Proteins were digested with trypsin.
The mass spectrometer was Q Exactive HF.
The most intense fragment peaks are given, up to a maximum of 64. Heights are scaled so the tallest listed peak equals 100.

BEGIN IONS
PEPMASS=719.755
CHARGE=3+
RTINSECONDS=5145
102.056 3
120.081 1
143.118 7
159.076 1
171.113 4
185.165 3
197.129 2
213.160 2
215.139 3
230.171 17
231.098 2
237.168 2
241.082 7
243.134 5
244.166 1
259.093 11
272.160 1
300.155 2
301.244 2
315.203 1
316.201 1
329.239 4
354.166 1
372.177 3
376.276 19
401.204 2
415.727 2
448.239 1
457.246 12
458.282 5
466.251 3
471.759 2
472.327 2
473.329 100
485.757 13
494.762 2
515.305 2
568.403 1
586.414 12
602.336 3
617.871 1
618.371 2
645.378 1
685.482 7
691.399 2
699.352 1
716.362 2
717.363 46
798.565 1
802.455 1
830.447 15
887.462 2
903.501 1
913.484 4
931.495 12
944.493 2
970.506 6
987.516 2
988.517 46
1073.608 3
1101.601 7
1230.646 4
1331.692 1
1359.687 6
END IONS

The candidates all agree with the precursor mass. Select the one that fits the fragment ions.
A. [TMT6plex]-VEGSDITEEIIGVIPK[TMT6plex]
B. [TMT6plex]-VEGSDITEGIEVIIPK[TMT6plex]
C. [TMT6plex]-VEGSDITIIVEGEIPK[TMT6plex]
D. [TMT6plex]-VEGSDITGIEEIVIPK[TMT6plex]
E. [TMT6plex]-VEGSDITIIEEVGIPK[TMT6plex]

Best fit: D
Matched b and y ions stand at 12 for A, 14 for B, 11 for C, 17 for D and 11 for E.

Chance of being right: 0.99
Marked peaks: y1 376.276, y2 473.329, y2(2+) 237.168, y3 586.414, y4 685.482, y5 798.565, b1 329.239, b2 458.282, b3 515.305, b4 602.336, b5 717.363, b6 830.447, b7 931.495, b8 988.517, b9 1101.601, b10 1230.646, b11 1359.687, y3-H2O 568.403, b5-H2O 699.352, b7-H2O 913.484, b8-H2O 970.506, a1 301.244, a6 802.455, a7 903.501, a9 1073.608, a11 1331.692, internal GI-CO 143.118, internal TG 159.076, internal GI 171.113, internal IV-CO 185.165, internal IT-H2O 197.129, internal IV 213.160, internal IT 215.139, internal EE-CO 231.098, internal EE-H2O 241.082, internal IE 243.134, internal EE 259.093, internal ITG 272.160, internal GIE 300.155, internal IEE-H2O 354.166, internal IEE 372.177, internal TGIE 401.204, E immonium 102.056, whole tag 230.171